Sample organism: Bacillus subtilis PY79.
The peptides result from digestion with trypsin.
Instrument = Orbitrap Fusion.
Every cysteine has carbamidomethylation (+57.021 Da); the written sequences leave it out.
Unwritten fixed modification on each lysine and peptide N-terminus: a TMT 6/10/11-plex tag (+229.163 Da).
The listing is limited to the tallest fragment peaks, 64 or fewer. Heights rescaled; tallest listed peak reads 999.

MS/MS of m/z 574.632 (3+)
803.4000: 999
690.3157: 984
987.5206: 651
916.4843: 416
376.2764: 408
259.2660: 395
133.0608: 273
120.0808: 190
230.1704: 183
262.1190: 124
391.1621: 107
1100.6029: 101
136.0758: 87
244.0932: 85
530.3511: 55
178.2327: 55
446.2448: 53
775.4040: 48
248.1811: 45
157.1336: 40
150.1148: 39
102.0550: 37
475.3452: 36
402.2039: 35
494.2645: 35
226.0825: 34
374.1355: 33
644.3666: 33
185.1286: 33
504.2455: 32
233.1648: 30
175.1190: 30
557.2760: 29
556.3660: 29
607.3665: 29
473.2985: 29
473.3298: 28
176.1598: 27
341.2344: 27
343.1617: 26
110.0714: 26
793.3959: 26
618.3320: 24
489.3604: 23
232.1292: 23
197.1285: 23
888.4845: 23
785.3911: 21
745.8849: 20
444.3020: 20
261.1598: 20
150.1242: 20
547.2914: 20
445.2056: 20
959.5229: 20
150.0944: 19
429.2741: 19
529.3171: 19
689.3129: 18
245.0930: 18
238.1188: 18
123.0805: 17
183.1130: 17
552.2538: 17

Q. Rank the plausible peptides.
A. SEEDLIAIFNEVN
Conf.: secure

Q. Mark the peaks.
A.
133.0608  y1 +N
232.1292  y2 +V
446.2448  b2 +SE
690.3157  b4 +ED
803.4000  b5 +L
916.4843  b6 +I
987.5206  b7 +A
1100.6029  b8 +I
343.1617  y3-H2O
557.2760  b3-H2O
785.3911  b5-H2O
547.2914  a3
775.4040  a5
888.4845  a6
959.5229  a7
157.1336  internal IA-CO
185.1286  internal IA
226.0825  internal NE-H2O
233.1648  internal IF-CO
244.0932  internal NE
261.1598  internal IF
262.1190  internal FN
391.1621  internal FNE
504.2455  internal IFNE
102.0550  E immonium
120.0808  F immonium
230.1704  tag ion

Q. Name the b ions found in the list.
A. b2, b4, b5, b6, b7 and b8.

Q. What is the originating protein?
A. Mannitol-specific phosphotransferase enzyme IIA component (mtlF, C0H3V2), residues 131 to 143.

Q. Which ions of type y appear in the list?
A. y1 and y2.

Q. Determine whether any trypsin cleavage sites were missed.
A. No missed cleavages.